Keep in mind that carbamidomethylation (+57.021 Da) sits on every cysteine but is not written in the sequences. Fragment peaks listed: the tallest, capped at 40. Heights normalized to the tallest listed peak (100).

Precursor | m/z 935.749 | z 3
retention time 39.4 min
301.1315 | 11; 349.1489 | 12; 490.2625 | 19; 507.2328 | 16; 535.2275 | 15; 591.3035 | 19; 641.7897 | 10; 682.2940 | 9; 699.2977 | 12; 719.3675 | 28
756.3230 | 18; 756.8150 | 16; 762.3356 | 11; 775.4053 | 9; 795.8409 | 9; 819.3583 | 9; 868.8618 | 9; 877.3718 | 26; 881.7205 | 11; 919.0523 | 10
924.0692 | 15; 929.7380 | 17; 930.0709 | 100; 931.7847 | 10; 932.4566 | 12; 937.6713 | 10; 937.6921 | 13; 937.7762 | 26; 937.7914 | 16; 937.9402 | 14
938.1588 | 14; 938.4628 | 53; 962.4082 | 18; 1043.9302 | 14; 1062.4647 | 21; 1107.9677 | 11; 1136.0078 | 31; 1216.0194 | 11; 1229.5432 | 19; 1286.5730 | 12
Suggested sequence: YANWFTLHNFNN[Deamidated]NDGNYQTIDSR
ID confidence: 45%
Not ruled out: YANWFTLHN[Deamidated]FNNNDGNYQTIDSR 25%; YANWFTLHNFN[Deamidated]NNDGNYQTIDSR 20%; YANWFTLHNFNNN[Deamidated]DGNYQTIDSR 5%
Protein: TonB-dependent Receptor Plug Domain protein (BB050_03029, A0AAC9D1N5)
Residues: 549-571
Fragment ions (best match): 930.07 is precursor-17^3+, 1136.01 is y19^2+, 719.37 is y6, 1062.46 is y18^2+, 591.30 is y5, 490.26 is y4, 756.32 is y13^2+, 962.41 is b16^2+, 929.74 is precursor-18^3+, 507.23 is a4, 535.23 is b4, 1043.93 is b17^2+, 349.15 is b3, 699.30 is y12^2+, 762.34 is b12^2+, 1107.97 is b18^2+, 641.79 is y11^2+, 819.36 is b13^2+, 682.29 is b5

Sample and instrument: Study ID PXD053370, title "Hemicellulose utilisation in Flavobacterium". Source organism: Flavobacterium sp. F52. Experimental condition: strain: DSM2064 (UW101); material: whole cells; medium: minimal A medium with xyloglucan. enzyme=trypsin. The spectra were recorded on Orbitrap Fusion.